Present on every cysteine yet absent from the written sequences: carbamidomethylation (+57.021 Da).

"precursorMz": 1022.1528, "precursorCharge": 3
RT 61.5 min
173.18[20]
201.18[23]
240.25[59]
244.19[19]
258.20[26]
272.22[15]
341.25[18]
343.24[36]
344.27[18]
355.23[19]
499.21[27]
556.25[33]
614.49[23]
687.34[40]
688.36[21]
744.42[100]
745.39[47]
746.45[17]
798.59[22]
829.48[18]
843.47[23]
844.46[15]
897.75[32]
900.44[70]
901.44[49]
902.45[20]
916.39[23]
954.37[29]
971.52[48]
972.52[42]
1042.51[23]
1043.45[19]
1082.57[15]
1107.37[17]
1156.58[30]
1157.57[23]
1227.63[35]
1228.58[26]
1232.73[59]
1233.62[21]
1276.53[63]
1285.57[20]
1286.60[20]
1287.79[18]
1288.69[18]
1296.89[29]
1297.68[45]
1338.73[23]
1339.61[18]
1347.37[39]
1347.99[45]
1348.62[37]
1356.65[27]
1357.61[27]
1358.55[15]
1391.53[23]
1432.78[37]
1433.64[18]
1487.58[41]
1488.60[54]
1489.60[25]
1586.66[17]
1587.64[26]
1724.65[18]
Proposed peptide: VTGLTEGNEYEFHVMAEN(+0.98)AAGVGPASGISR (likely, 65%); alternatively VTGLTEGN(+0.98)EYEFHVMAENAAGVGPASGISR (unlikely, 10%); alternatively VTGLTEGNEYEFHVMAENAAGVGPASGISR via the M+1 peak (unlikely, 10%)
Species: Homo sapiens; Precursor neutral mass: 3063.437 Da
Peak identities, taking the likeliest candidate:
173.18[20] <a_2>
201.18[23] <b_2>
240.25[59] <?>
244.19[19] <y_2-H2O>
258.20[26] <b_3>
272.22[15] <?>
341.25[18] <?>
343.24[36] <a_4>
344.27[18] <?>
355.23[19] <?>
499.21[27] <?>
556.25[33] <?>
614.49[23] <?>
687.34[40] <y_7>
688.36[21] <y_7 13C>
744.42[100] <y_8>
745.39[47] <y_8 13C>
746.45[17] <?>
798.59[22] <?>
829.48[18] <?>
843.47[23] <y_9>
844.46[15] <y_9 13C>
897.75[32] <?>
900.44[70] <y_10>
901.44[49] <?>
902.45[20] <?>
916.39[23] <?>
954.37[29] <b_17^2+>
971.52[48] <y_11>
972.52[42] <?>
1042.51[23] <y_12>
1043.45[19] <y_12 13C>
1082.57[15] <y_21^2+>
1107.37[17] <?>
1156.58[30] <?>
1157.57[23] <y_13>
1227.63[35] <?>
1228.58[26] <?>
1232.73[59] <y_24^2+>
1233.62[21] <?>
1276.53[63] <?>
1285.57[20] <?>
1286.60[20] <y_14>
1287.79[18] <y_14 13C>
1288.69[18] <?>
1296.89[29] <y_25^2+>
1297.68[45] <?>
1338.73[23] <y_26-H2O^2+>
1339.61[18] <?>
1347.37[39] <?>
1347.99[45] <y_26^2+>
1348.62[37] <?>
1356.65[27] <?>
1357.61[27] <y_15>
1358.55[15] <y_15 13C>
1391.53[23] <?>
1432.78[37] <y_28^2+>
1433.64[18] <?>
1487.58[41] <?>
1488.60[54] <y_16>
1489.60[25] <y_16 13C>
1586.66[17] <?>
1587.64[26] <y_17>
1724.65[18] <?>

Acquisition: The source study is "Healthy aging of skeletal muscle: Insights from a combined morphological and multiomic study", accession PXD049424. Taxonomy: Homo sapiens. Enzymatic digestion was performed using trypsin. Recorded with HCD fragmentation (instrument: Orbitrap Fusion Lumos). Low-resolution MS/MS; allow 0.5 m/z on fragment masses.